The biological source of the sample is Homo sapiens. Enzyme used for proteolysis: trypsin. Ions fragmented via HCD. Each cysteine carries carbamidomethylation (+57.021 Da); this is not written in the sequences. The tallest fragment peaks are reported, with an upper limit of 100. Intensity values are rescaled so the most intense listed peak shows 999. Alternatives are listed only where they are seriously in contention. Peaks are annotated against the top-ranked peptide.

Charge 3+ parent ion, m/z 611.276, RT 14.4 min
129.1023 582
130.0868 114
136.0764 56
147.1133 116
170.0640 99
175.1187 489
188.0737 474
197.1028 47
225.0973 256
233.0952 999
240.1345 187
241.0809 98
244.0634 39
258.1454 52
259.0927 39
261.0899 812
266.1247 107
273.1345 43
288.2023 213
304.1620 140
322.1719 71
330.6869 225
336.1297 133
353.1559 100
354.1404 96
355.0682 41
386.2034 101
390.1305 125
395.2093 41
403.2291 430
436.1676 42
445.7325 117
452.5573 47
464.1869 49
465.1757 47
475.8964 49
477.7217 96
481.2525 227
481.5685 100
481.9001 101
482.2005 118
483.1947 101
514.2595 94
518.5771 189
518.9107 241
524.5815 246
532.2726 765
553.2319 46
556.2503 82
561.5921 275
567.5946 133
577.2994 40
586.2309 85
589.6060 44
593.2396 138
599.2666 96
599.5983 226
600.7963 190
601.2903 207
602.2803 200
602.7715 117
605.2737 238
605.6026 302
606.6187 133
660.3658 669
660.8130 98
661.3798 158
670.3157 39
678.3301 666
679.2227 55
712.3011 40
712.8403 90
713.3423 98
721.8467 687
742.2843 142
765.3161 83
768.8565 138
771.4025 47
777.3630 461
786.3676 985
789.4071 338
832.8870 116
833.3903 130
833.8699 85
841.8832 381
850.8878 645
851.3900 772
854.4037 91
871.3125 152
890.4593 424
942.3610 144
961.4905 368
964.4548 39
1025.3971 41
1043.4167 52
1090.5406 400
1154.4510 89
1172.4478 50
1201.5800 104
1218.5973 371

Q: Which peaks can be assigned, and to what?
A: {"175.12": "y1 +R", "304.16": "y2 +E", "403.23": "y3 +V", "532.27": "y4 +E", "660.37": "y5 +K", "330.69": "y5(2+)", "789.41": "y6 +E", "395.21": "y6(2+)", "890.46": "y7 +T", "445.73": "y7(2+)", "961.49": "y8 +A", "481.25": "y8(2+)", "1090.54": "y9 +E", "1218.60": "y10 +Q", "678.33": "y11(2+) +H", "721.85": "y12(2+) +S", "481.57": "y12(3+)", "786.37": "y13(2+) +E", "524.58": "y13(3+)", "850.89": "y14(2+) +E", "567.59": "y14(3+)", "261.09": "b2 +ME", "390.13": "b3 +E", "742.28": "b6 +SHQ", "871.31": "b7 +E", "436.17": "b7(2+)", "942.36": "b8 +A", "1043.42": "b9 +T", "1172.45": "b10 +E", "386.20": "y3-NH3", "514.26": "y4-H2O", "322.17": "y5-NH3(2+)", "771.40": "y6-H2O", "1201.58": "y10-NH3", "600.80": "y10-H2O(2+)", "601.29": "y10-NH3(2+)", "712.84": "y12-H2O(2+)", "713.34": "y12-NH3(2+)", "777.36": "y13-H2O(2+)", "841.88": "y14-H2O(2+)", "1025.40": "b9-H2O", "1154.45": "b10-H2O", "233.10": "a2", "605.27": "parent-H2O(3+)", "605.60": "parent-NH3(3+)", "197.10": "SH-CO internal", "225.10": "SH internal", "240.13": "EK-H2O internal", "241.08": "EE-H2O internal", "258.15": "EK internal", "259.09": "EE internal", "266.12": "HQ internal", "336.13": "ESH-H2O internal", "353.16": "SHQ internal", "354.14": "ESH internal", "482.20": "ESHQ internal", "481.90": "y12(3+) M+1", "851.39": "y14(2+) M+1"}

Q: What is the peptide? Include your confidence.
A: MEESHQEATEKEVER
Confidence in the match: firm